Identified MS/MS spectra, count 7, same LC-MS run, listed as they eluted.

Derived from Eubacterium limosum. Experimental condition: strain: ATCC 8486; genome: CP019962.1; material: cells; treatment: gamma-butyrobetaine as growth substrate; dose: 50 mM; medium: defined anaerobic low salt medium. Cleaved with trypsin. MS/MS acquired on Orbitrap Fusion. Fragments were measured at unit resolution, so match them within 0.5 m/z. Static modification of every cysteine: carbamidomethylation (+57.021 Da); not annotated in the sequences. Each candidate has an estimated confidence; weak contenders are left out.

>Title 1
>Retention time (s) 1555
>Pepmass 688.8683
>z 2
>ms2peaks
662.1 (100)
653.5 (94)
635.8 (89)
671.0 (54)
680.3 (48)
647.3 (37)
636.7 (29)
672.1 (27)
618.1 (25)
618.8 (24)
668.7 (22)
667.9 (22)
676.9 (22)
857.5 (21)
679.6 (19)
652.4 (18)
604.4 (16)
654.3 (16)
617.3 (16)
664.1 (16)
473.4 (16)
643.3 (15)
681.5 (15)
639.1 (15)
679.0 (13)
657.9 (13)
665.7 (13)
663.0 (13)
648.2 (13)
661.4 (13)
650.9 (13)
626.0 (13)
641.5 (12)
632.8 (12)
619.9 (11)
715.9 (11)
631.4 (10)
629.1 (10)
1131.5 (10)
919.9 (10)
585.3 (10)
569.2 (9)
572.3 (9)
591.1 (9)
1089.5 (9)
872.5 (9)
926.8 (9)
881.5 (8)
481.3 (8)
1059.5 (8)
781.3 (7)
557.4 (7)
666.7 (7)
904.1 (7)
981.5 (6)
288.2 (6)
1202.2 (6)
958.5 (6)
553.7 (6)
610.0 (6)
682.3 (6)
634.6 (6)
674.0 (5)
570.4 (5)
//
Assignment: VFATTGNNVGQLR
How sure: very likely, 90%
Other contenders: nothing close
Modifications: none
Chemical formula: C59H97N19O19
Precursor neutral mass: 1375.722 Da
Assigned peaks:
  288.2 y2
  473.4 y4
  572.3 y5
  857.5 y8
  958.5 y9
  1059.5 y10
  1089.5 b11
  680.3 p-H2O^2+

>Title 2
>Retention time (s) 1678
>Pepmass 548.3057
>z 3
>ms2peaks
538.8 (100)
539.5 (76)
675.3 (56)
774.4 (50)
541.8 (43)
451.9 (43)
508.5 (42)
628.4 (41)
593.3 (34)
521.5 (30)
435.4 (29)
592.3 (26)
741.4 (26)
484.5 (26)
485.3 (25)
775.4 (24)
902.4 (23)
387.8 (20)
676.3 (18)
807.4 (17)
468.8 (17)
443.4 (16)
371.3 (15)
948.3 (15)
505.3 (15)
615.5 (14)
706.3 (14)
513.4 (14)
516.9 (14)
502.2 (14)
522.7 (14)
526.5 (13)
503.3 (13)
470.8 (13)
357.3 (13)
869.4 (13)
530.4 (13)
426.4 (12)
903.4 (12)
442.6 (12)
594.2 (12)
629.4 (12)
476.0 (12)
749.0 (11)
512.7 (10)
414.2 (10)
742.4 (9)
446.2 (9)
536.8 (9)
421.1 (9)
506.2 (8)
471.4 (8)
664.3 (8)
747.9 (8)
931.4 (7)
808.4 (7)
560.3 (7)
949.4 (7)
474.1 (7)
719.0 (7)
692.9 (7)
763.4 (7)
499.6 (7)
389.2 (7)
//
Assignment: GKDITIIQVDNGELK
How sure: near certain, 99%
Other contenders: nothing close
Modifications: none
Chemical formula: C71H123N19O25
Precursor neutral mass: 1641.895 Da
Assigned peaks:
  389.2 y3
  446.2 y4
  560.3 y5
  675.3 y6
  774.4 y7
  387.8 y7^2+
  902.4 y8
  451.9 y8^2+
  508.5 y9^2+
  615.5 y11^2+
  414.2 b4
  628.4 b6
  741.4 b7
  869.4 b8
  435.4 b8^2+
  749.0 b14^2+
  371.3 b7^2+ or y3-H2O
  629.4 b6 isotope
  676.3 y6 isotope
  742.4 b7 isotope
  775.4 y7 isotope
  903.4 y8 isotope

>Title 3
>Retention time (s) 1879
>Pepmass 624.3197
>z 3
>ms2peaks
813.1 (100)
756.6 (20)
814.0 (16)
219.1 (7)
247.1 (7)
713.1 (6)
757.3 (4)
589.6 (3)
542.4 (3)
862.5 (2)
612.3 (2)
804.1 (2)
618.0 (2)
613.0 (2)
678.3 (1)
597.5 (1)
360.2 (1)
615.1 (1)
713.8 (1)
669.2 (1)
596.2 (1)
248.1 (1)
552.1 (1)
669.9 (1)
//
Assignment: FVISSTDFDKLDEVQK
How sure: very likely, 90%
Other contenders: nothing close
Modifications: none
Chemical formula: C84H131N19O29
Precursor neutral mass: 1869.937 Da
Assigned peaks:
  713.1 y12^2+
  756.6 y13^2+
  813.1 y14^2+
  542.4 y14^3+
  862.5 y15^2+
  247.1 b2
  219.1 a2

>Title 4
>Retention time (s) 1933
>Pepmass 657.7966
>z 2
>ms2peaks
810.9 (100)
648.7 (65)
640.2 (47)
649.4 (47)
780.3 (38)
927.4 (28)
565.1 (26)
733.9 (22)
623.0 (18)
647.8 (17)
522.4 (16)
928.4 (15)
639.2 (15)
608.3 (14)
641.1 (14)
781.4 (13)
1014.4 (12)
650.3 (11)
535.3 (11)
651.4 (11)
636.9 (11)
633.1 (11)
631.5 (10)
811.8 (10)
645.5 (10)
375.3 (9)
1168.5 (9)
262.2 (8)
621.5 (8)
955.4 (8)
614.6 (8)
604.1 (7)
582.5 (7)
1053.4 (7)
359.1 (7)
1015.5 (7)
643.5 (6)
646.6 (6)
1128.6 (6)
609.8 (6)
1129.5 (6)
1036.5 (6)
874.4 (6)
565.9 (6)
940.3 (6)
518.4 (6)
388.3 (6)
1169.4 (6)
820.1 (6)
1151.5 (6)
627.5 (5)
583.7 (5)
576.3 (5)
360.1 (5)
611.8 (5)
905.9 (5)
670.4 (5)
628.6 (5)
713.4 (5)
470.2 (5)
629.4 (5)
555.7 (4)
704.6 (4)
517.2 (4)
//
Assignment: ADNSFEEFLDK
How sure: near certain, 99%
Other contenders: nothing close
Modifications: none
Chemical formula: C58H83N13O22
Precursor neutral mass: 1313.579 Da
Assigned peaks:
  262.2 y2
  375.3 y3
  522.4 y4
  780.3 y6
  927.4 y7
  1014.4 y8
  1128.6 y9
  565.1 y9^2+
  535.3 b5
  940.3 b8
  1053.4 b9
  1168.5 b10
  517.2 b5-H2O
  1036.5 b9-NH3
  1151.5 b10-NH3
  648.7 p-H2O^2+
  781.4 y6 isotope
  928.4 y7 isotope
  1015.5 y8 isotope
  1169.4 b10 isotope

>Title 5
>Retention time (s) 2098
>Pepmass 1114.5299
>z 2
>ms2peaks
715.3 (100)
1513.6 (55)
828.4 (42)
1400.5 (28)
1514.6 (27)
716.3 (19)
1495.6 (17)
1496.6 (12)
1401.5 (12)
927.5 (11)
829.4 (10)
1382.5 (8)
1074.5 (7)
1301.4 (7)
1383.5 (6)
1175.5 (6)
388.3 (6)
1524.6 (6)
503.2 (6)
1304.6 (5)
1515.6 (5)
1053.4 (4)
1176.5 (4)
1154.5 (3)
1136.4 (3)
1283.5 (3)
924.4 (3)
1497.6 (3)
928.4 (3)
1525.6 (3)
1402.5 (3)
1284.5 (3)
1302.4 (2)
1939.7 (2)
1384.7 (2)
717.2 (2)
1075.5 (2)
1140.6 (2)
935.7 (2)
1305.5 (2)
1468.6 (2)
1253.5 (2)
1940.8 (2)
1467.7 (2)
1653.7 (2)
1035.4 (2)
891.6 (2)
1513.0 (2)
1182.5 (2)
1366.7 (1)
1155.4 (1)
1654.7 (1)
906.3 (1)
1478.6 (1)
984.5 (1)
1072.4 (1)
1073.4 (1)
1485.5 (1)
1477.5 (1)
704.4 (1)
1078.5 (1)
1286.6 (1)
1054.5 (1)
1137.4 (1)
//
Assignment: FLADQEGYETFVIPDDVGGR
How sure: near certain, 99%
Other contenders: nothing close
Modifications: none
Chemical formula: C100H146N24O34
Precursor neutral mass: 2227.045 Da
Assigned peaks:
  388.3 y4
  503.2 y5
  715.3 y7
  828.4 y8
  927.5 y9
  1074.5 y10
  1175.5 y11
  1304.6 y12
  1524.6 y14
  924.4 b8
  1053.4 b9
  1154.5 b10
  1301.4 b11
  1400.5 b12
  1513.6 b13
  1286.6 y12-H2O
  906.3 b8-H2O
  1035.4 b9-H2O
  1136.4 b10-H2O
  1283.5 b11-H2O
  1382.5 b12-H2O
  1495.6 b13-H2O
  716.3 y7 isotope
  829.4 y8 isotope
  928.4 y9 isotope
  1054.5 b9 isotope
  1075.5 y10 isotope
  1155.4 b10 isotope
  1176.5 y11 isotope
  1302.4 b11 isotope
  1305.5 y12 isotope
  1401.5 b12 isotope
  1514.6 b13 isotope
  1525.6 y14 isotope

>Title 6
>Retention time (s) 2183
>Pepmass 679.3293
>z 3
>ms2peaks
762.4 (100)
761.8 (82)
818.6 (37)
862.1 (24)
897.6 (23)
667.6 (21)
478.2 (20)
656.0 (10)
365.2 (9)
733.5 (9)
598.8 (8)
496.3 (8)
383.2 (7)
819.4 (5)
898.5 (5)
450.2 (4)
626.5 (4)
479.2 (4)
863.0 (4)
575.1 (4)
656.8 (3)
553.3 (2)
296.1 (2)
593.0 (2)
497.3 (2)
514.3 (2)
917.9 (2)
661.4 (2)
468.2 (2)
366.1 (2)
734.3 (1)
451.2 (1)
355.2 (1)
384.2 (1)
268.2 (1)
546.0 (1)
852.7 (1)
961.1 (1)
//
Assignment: ELASLGDVFVEDAFGSSHR
How sure: very likely, 90%
Other contenders: nothing close
Modifications: none
Chemical formula: C89H134N24O31
Protein: Phosphoglycerate kinase (pgk, A0ABT5URA6)
Precursor neutral mass: 2034.966 Da
Assigned peaks:
  626.5 y11^2+
  733.5 y13^2+
  761.8 y14^2+
  818.6 y15^2+
  862.1 y16^2+
  575.1 y16^3+
  897.6 y17^2+
  598.8 y17^3+
  296.1 b3-H2O
  383.2 b4-H2O
  496.3 b5-H2O
  384.2 b4-H2O isotope
  497.3 b5-H2O isotope

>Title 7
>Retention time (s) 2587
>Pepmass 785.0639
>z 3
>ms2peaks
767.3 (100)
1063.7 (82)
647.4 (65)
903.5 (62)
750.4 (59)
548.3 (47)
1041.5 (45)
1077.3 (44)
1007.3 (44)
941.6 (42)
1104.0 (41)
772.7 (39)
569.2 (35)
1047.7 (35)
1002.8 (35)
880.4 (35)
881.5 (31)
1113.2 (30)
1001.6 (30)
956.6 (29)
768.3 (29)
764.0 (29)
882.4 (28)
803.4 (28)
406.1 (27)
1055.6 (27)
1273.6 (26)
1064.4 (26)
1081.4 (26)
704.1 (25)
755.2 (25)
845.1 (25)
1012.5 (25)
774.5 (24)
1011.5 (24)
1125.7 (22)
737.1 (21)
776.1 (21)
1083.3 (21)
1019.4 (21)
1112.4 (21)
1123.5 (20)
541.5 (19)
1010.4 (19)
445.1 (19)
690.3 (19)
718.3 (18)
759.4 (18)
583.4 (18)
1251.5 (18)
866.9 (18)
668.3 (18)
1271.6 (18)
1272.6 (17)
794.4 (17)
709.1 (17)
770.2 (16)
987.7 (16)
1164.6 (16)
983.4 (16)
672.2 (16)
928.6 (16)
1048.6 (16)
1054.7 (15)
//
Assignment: NIIGEIEGGELFAESFVCAGIK
How sure: near certain, 99%
Other contenders: nothing close
Modifications: only the fixed ones
Chemical formula: C105H165N25O34S
Precursor neutral mass: 2352.170 Da
Assigned peaks:
  548.3 y5
  647.4 y6
  794.4 y7
  1010.4 y9
  1081.4 y10
  541.5 y10^2+
  1007.3 y19^2+
  1063.7 y20^2+
  1012.5 b10
  1125.7 b11
  672.2 b13^2+
  737.1 b14^2+
  903.5 b17^2+
  983.4 b18^2+
  1047.7 b20^2+
  1104.0 b21^2+
  845.1 b16-H2O^2+